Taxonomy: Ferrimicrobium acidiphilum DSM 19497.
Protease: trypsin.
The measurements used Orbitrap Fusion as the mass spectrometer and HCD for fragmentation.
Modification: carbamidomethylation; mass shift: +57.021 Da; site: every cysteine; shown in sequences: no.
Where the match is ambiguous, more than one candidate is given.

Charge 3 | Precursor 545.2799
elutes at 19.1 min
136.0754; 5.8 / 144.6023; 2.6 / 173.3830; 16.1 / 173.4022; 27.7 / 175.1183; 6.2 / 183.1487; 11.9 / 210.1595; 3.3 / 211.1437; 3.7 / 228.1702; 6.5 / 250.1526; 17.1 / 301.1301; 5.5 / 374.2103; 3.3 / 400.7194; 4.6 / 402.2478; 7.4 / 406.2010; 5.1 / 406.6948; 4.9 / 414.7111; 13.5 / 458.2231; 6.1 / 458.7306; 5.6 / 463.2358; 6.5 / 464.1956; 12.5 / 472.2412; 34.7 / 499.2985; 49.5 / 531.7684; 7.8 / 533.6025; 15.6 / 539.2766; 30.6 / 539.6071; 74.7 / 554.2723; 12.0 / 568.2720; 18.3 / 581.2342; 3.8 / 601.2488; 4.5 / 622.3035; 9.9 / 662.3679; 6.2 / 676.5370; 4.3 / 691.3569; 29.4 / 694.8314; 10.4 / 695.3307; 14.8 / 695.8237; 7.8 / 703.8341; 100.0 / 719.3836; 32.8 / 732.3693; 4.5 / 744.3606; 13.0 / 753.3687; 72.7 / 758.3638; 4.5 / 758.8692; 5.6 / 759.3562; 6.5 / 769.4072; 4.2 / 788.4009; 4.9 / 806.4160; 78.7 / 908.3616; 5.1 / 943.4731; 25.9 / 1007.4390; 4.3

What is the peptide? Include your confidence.
KVYYHHSGYPGGLR
P(correct): 99%
Close rivals: none close

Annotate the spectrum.
136.0754: Y immonium; 144.6023: y2^2; 175.1183: y1; 210.1595: b2-H2O; 211.1437: b2-NH3; 228.1702: b2; 250.1526: y5^2; 301.1301: internal YH; 374.2103: b3-NH3; 402.2478: y4; 406.2010: b6-NH3^2; 414.7111: b6^2; 458.2231: b7^2; 463.2358: y9-H2O^2; 464.1956: internal YYH; 472.2412: y9^2; 499.2985: y5; 531.7684: y10-H2O^2; 539.2766: prec-H2O^3; 539.6071: prec-NH3^3; 568.2720: b9^2; 601.2488: internal YYHH; 622.3035: y11^2; 662.3679: y6; 691.3569: b5; 694.8314: y12-H2O^2; 695.3307: y12-H2O^2 isotope; 703.8341: y12^2; 719.3836: y7; 744.3606: y13-H2O^2; 753.3687: y13^2; 788.4009: y8-H2O; 806.4160: y8; 943.4731: y9

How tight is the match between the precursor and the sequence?
m/z (calc) = 545.2793; error = +1.1 ppm.